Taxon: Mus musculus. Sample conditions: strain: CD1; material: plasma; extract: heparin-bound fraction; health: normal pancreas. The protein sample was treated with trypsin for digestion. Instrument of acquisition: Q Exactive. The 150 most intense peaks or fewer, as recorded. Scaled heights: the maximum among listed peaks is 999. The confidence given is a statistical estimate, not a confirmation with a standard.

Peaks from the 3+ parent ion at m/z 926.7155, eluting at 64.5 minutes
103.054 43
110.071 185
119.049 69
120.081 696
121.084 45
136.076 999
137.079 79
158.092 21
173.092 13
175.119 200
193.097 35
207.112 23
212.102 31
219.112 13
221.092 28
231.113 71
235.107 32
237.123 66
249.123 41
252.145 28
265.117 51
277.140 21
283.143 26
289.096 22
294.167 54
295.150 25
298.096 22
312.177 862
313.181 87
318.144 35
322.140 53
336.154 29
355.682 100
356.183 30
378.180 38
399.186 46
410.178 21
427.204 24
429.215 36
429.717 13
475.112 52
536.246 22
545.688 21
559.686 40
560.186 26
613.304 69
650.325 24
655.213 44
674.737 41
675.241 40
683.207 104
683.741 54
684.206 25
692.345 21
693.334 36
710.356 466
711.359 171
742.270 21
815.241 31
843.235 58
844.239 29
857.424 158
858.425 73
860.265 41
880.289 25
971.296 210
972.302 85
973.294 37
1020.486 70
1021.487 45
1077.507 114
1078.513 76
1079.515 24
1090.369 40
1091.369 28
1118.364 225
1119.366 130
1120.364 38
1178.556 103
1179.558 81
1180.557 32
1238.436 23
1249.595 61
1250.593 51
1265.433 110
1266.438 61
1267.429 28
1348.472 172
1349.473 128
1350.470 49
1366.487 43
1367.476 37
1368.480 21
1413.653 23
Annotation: 175.119 (y1 +R), 312.177 (y2 +H), 427.204 (y3 +D), 613.304 (y5 +SV), 710.356 (y6 +P), 355.682 (y6²⁺), 857.424 (y7 +F), 429.215 (y7²⁺), 1020.486 (y8 +Y), 1077.507 (y9 +G), 1178.556 (y10 +T), 1249.595 (y11 +A), 475.112 (b4), 683.207 (b6 +AH), 843.235 (b7 +C[+57.0215]), 971.296 (b8 +Q), 1118.364 (b9 +F), 559.686 (b9²⁺), 1265.433 (b10 +F), 1366.487 (b11 +T), 683.741 (b11²⁺), 158.092 (y1-NH3), 294.167 (y2-H2O), 295.150 (y2-NH3), 410.178 (y3-NH3), 692.345 (y6-H2O), 693.334 (y6-NH3), 1348.472 (b11-H2O), 674.737 (b11-H2O²⁺), 655.213 (a6), 815.241 (a7), 1090.369 (a9), 173.092 (internal-AT), 193.097 (internal-GY-CO), 207.112 (internal-YA-CO), 221.092 (internal-GY), 231.113 (internal-FT-H2O), 235.107 (internal-YA), 237.123 (internal-TY-CO), 249.123 (internal-FT), 265.117 (internal-TY), 289.096 (internal-C[+57.0215]Q), 298.096 (internal-HC[+57.0215]), 318.144 (internal-TYA-H2O), 322.140 (internal-TGY), 336.154 (internal-TYA), 399.186 (internal-PSVD), 536.246 (internal-PSVDH), 110.071 (imm. H), 120.081 (imm. F), 136.076 (imm. Y), 121.084 (imm. F 13C), 137.079 (imm. Y 13C), 313.181 (y2 13C), 356.183 (y6²⁺ 13C), 429.717 (y7²⁺ 13C), 560.186 (b9²⁺ 13C), 675.241 (b11-H2O²⁺ 13C), 684.206 (b6 13C), 711.359 (y6 13C), 844.239 (b7 13C), 858.425 (y7 13C), 972.302 (b8 13C), 1021.487 (y8 13C), 1078.513 (y9 13C), 1079.515 (y9 13C2), 1091.369 (a9 13C), 1119.366 (b9 13C), 1120.364 (b9 13C2), 1179.558 (y10 13C), 1180.557 (y10 13C2), 1250.593 (y11 13C), 1266.438 (b10 13C), 1349.473 (b11-H2O 13C), 1350.470 (b11-H2O 13C2)
Likeliest peptide: C[+39.9949]TDDAHC[+57.0215]QFFTYATGYFPSVDHR
Confidence: 70%
Precursor neutral mass: 2777.125 Da